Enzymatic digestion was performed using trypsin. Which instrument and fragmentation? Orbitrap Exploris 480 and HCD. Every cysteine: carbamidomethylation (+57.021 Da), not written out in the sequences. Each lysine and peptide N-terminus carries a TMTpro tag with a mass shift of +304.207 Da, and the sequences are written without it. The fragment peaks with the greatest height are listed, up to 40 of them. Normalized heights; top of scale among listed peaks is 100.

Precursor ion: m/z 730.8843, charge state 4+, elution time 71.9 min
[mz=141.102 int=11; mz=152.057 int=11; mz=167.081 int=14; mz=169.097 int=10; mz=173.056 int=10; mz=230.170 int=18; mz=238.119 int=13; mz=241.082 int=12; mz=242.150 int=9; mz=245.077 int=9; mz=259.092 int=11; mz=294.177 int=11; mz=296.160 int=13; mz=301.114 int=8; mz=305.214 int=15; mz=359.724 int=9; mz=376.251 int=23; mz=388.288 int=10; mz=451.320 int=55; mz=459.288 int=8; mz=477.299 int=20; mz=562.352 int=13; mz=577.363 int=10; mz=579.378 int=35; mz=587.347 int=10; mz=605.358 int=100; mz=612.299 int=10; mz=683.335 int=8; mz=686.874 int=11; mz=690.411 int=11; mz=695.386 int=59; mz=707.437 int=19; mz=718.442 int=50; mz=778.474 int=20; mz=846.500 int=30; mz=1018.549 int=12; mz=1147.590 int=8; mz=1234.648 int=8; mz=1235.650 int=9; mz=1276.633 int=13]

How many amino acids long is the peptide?
Number of residues: 22.

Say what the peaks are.
m/z 451.320: y1
m/z 579.378: y2
m/z 707.437: y3
m/z 778.474: y4
m/z 695.386: y10^2
m/z 376.251: b1
m/z 477.299: b2
m/z 605.358: b3
m/z 718.442: b4
m/z 846.500: b5
m/z 1018.549: b7
m/z 1147.590: b8
m/z 1276.633: b9
m/z 562.352: y2-NH3
m/z 690.411: y3-NH3
m/z 686.874: y10-NH3^2
m/z 459.288: b2-H2O
m/z 587.347: b3-H2O
m/z 577.363: a3
m/z 141.102: AP-CO internal
m/z 169.097: AP internal
m/z 173.056: GD internal
m/z 241.082: EE-H2O internal
m/z 242.150: QL internal
m/z 245.077: DE internal
m/z 259.092: EE internal
m/z 296.160: PPT internal
m/z 301.114: QGD internal
m/z 612.299: PPTSTQ internal
m/z 305.214: whole tag

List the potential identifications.
ATQLQGDEEPSAPPTSTQAQQK
P(correct): 99%

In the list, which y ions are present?
y1, y2, y3, y4 and y10.